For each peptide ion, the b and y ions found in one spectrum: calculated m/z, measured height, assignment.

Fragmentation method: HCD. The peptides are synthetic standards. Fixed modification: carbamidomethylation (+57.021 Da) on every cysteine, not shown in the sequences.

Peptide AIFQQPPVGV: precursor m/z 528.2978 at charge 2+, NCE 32
118.086,13 [y1]
175.108,28 [y2]
185.128,8 [b2]
332.197,5 [b3]
371.229,14 [y4]
460.255,7 [b4]
468.282,100 [y5]
588.314,22 [b5]
685.367,8 [b6]
881.488,4 [b8]

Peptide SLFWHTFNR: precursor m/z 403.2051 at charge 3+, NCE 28
175.119,7 [y1]
201.123,19 [b2]
289.162,3 [y2]
337.672,100 [y5++]
430.712,40 [y6++]
436.230,17 [y3]
504.246,69 [y7++]
537.278,65 [y4]
560.788,7 [y8++]
674.337,73 [y5]
860.416,7 [y6]

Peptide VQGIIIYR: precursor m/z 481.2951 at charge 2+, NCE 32
175.119,10 [y1]
228.134,16 [b2]
285.156,10 [b3]
338.182,9 [y2]
451.266,16 [y3]
564.350,24 [y4]
677.434,8 [y5]
734.456,100 [y6]
862.515,11 [y7]

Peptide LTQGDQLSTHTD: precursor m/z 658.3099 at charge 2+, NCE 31
134.045,1 [y1]
215.139,39 [b2]
235.092,13 [y2]
343.198,3 [b3]
372.151,34 [y3]
400.219,4 [b4]
473.199,23 [y4]
515.246,6 [b5]
551.244,39 [y10++]
560.231,76 [y5]
601.768,24 [y11++]
643.305,4 [b6]
673.315,31 [y6]
756.389,3 [b7]
801.374,16 [y7]
916.401,19 [y8]
973.422,100 [y9]
1101.481,26 [y10]
1202.528,11 [y11]

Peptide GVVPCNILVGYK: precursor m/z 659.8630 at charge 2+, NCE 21
157.097,5 [b2]
256.166,14 [b3]
367.198,2 [y3]
532.284,100 [y9++]
581.818,18 [y10++]
1063.560,31 [y9]

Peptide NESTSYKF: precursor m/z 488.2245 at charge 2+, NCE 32
166.086,54 [y1]
244.093,78 [b2]
272.642,1 [y4++]
294.181,100 [y2]
323.166,4 [y5++]
331.125,12 [b3]
457.245,36 [y3]
544.277,44 [y4]
645.324,35 [y5]
732.356,91 [y6]
861.399,12 [y7]

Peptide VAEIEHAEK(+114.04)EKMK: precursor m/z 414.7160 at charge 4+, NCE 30
147.113,19 [y1]
171.113,20 [b2]
278.153,17 [y2]
300.155,2 [b3]
372.194,6 [y8+++]
389.218,4 [y5++]
406.248,8 [y3]
452.903,9 [y10+++]
453.739,2 [y6++]
489.258,10 [y7++]
495.917,1 [y11+++]
519.596,12 [y12+++]
535.291,10 [y4]
557.787,74 [y8++]
622.309,40 [y9++]
678.851,100 [y10++]
679.341,75 [b6]
743.372,40 [y11++]
777.429,9 [y5]
906.471,11 [y6]
977.508,24 [y7]
1114.567,6 [y8]

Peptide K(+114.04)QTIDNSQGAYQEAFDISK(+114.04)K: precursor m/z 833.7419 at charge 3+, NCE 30
147.113,15 [y1]
371.204,27 [b2]
389.251,34 [y2]
451.222,16 [b7++]
472.251,16 [b3]
476.283,82 [y3]
515.252,13 [b8++]
543.762,39 [b9++]
579.281,11 [b10++]
585.336,21 [b4]
589.367,47 [y4]
660.813,9 [b11++]
671.836,15 [y10++]
700.362,19 [b5]
704.394,69 [y5]
789.363,13 [b13++]
814.405,26 [b6]
824.882,7 [b14++]
851.462,98 [y6]
901.437,16 [b7]
922.499,100 [y7]
1012.471,10 [b17++]
1029.496,19 [b8]
1051.542,91 [y8]
1086.517,14 [b9]
1157.555,50 [b10]
1179.600,38 [y9]
1320.618,17 [b11]
1342.664,33 [y10]
1470.722,16 [y12]

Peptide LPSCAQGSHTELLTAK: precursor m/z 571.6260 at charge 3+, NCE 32
147.113,42 [y1]
211.144,25 [b2]
218.150,21 [y2]
319.198,21 [y3]
432.282,8 [y4]
456.761,4 [y8++]
528.788,8 [y10++]
545.366,8 [y5]
584.756,29 [b11++]
592.817,8 [y11++]
628.336,29 [y12++]
641.298,17 [b12++]
674.408,8 [y6]
708.351,46 [y13++]
748.364,4 [b14++]
751.867,100 [y14++]
775.456,21 [y7]
800.393,54 [y15++]
912.515,8 [y8]
999.547,8 [y9]
1056.568,25 [y10]

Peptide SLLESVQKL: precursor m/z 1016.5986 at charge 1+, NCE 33
201.123,100 [b2]
260.197,93 [y2]
314.207,92 [b3]
388.255,33 [y3]
443.250,55 [b4]
487.324,30 [y4]
530.282,34 [b5]
574.356,46 [y5]

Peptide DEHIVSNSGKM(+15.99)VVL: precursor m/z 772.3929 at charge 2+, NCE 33
132.102,1 [y1]
231.170,5 [y2]
382.136,100 [b3]
432.236,2 [y8++]
495.220,48 [b4]
534.259,4 [b10++]
594.288,27 [b5]
607.777,16 [b11++]
650.358,1 [y12++]
657.311,17 [b12++]
681.320,6 [b6]
706.846,4 [b13++]
795.363,3 [b7]
863.466,1 [y8]
882.395,4 [b8]
939.417,5 [b9]
950.498,4 [y9]
1049.566,6 [y10]
1067.512,17 [b10]
1162.650,2 [y11]

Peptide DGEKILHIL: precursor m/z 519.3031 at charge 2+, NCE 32
132.102,27 [y1]
173.056,9 [b2]
245.186,55 [y2]
382.245,21 [y3]
397.214,85 [b7++]
461.790,22 [y8++]
495.329,8 [y4]
543.277,22 [b5]
608.413,11 [y5]
656.361,35 [b6]
736.508,11 [y6]
793.420,100 [b7]

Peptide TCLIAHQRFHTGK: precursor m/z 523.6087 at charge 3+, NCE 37
147.113,38 [y1]
204.134,43 [y2]
262.086,100 [b2]
305.182,60 [y3]
375.170,14 [b3]
437.238,8 [y7++]
442.241,15 [y4]
488.254,12 [b4]
490.758,3 [b8++]
505.768,64 [y8++]
541.286,92 [y9++]
589.309,39 [y5]
597.828,74 [y10++]
654.370,89 [y11++]
734.385,18 [y12++]
745.410,28 [y6]
873.469,47 [y7]
1010.528,24 [y8]
1081.565,36 [y9]
1194.649,5 [y10]